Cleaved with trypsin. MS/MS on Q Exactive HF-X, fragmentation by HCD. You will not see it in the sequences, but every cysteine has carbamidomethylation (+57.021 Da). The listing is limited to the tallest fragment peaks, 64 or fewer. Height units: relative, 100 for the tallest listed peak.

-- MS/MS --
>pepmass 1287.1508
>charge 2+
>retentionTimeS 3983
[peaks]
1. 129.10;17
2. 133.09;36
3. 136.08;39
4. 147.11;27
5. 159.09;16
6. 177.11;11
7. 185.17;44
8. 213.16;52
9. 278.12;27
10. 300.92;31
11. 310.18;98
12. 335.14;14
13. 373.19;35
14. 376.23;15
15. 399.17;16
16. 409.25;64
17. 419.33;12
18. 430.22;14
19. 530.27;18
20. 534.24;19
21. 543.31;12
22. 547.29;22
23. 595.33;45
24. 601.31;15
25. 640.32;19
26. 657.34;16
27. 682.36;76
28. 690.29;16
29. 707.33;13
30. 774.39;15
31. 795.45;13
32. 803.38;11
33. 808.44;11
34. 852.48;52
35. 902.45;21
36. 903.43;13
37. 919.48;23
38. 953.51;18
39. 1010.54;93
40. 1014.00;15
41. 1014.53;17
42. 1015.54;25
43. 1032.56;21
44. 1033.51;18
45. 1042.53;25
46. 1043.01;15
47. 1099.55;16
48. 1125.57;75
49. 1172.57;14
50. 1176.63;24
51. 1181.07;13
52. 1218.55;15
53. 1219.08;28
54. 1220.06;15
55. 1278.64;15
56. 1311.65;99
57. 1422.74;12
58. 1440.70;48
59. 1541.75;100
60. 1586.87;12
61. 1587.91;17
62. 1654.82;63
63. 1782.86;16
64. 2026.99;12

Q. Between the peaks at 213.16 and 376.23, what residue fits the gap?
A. Measured gap 163.07 versus residue mass 163.06: a match to tyrosine (Y).

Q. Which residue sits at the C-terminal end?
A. K (lysine).

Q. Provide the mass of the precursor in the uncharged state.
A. The neutral mass is 2572.287 Da, from (m/z − 1.00728) × 2.

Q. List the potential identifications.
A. LVYNGPFQLTEWDGTGLSWVYK
Match confidence: probable

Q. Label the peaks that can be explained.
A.
y1-H2O: 129.10
immonium Y: 136.08
y1: 147.11
immonium W: 159.09
a2: 185.17
b2: 213.16
internal YN: 278.12
y2: 310.18
internal YNG: 335.14
internal PFQ: 373.19
b3: 376.23
y3: 409.25
internal GPFQ: 430.22
b5-NH3: 530.27
b5: 547.29
y4: 595.33
y5: 682.36
b7-NH3: 774.39
y6: 795.45
y7: 852.48
b8-NH3: 902.45
b8: 919.48
y8: 953.51
y9: 1010.54
y17^2+: 1014.00
b9-NH3: 1015.54
b9: 1032.56
y18-H2O^2+: 1033.51
y18^2+: 1042.53
y19^2+: 1099.55
y10: 1125.57
y20-NH3^2+: 1172.57
y20^2+: 1181.07
p-NH3^2+: 1278.64
y11: 1311.65
y12: 1440.70
y13: 1541.75
y14: 1654.82

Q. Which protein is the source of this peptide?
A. Peptide ABC transporter substrate-binding protein (MX635_07645, A0AAW8R9B1, Carnobacterium divergens), residues 219 to 240; the same sequence is also encoded elsewhere (other genes: 1).

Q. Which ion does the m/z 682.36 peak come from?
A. m/z: 682.36 | Ion: y5 | Description: the last 5 residues (SWVYK), charge 1+